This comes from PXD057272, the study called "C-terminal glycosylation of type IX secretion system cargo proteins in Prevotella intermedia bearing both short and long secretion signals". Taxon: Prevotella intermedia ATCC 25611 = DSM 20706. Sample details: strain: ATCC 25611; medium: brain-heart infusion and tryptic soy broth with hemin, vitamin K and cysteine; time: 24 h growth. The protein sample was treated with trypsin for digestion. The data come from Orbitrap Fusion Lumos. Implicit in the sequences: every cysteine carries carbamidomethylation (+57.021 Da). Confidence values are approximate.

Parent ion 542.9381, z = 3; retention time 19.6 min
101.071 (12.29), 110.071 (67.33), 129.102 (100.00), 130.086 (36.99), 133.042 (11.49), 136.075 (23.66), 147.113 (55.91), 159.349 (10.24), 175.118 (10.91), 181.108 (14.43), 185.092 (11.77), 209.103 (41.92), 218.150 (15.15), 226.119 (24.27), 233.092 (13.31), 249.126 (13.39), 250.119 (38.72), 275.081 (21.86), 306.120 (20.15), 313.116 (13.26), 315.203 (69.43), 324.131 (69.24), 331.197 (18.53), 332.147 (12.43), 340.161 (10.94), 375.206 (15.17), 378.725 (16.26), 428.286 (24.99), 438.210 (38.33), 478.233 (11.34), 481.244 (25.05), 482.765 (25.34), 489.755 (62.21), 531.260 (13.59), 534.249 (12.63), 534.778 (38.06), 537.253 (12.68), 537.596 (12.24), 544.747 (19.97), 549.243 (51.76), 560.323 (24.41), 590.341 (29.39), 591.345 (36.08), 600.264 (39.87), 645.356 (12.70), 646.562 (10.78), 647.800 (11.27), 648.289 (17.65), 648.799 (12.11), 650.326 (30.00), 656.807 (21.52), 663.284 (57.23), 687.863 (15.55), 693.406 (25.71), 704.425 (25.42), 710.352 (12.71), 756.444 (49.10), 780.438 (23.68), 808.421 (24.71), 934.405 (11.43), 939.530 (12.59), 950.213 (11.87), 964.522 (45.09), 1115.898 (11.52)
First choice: HADPQNPSSHQLPAK, probability 99%
Modifications: none | Mass error: +0.9 ppm | Bond coverage: 10 of 14 | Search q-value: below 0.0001 | Precursor neutral mass: 1625.792 Da
Annotation:
immonium Q 101.07
immonium H 110.07
y1-18 129.10
y1-17 130.09
y1 147.11
a2 181.11
internal PS 185.09
b2 209.10
y2 218.15
internal PQ 226.12
b3-18 306.12
y3 315.20
b3 324.13
b6^2 332.15
internal PQN 340.16
y4 428.29
y9^2 482.77
b5 549.24
b11^2 600.26
b12-18^2 647.80
b12-17^2 648.29
internal PSSHQL 650.33
b12^2 656.81
b6 663.28
y6 693.41
y7 780.44
b9 934.41
y9 964.52